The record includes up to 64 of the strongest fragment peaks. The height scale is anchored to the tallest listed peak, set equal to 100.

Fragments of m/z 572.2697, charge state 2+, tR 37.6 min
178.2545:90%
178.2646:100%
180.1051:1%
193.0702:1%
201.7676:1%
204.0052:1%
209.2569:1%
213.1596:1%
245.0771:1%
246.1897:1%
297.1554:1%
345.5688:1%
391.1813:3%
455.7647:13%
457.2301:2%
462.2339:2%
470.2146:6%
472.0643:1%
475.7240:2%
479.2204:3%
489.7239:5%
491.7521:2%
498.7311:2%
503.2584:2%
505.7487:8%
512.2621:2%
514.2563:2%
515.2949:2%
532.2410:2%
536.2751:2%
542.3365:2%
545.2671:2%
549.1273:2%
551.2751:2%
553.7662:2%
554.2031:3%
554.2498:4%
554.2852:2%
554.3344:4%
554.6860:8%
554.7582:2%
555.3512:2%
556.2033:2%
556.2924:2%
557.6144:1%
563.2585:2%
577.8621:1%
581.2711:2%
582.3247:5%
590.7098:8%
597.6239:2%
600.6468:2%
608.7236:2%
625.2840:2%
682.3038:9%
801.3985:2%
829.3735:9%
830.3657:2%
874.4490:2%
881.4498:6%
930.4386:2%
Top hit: VSQFGSFKED
Estimated confidence: high
Chemical formula: C51H74N12O18; Precursor error: +0.4 ppm; Share of listed intensity explained: 14%; Residues whose order the peaks leave open: V1-S2, S6-F7
Labelled peaks:
  829.3735 y7
  682.3038 y6
  505.7487 b9^2
  881.4498 b8
  470.2146 y8-H2O^2
  479.2204 y8^2
  391.1813 y3
  625.2840 y5
  563.2585 p-H2O^2
  462.2339 b4
  297.1554 b3-H2O
  245.0771 y2-H2O

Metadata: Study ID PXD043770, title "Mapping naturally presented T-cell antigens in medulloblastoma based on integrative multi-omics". Source organism: Homo sapiens. Conditions of this sample: material: brain tumor tissue; clinical group: medulloblastoma; extract: HLA class I immunoprecipitation (W6/32). Which protease was used? None; the peptides were measured undigested. The mass spectrometer used was Orbitrap Fusion Lumos, with CID as the fragmentation method.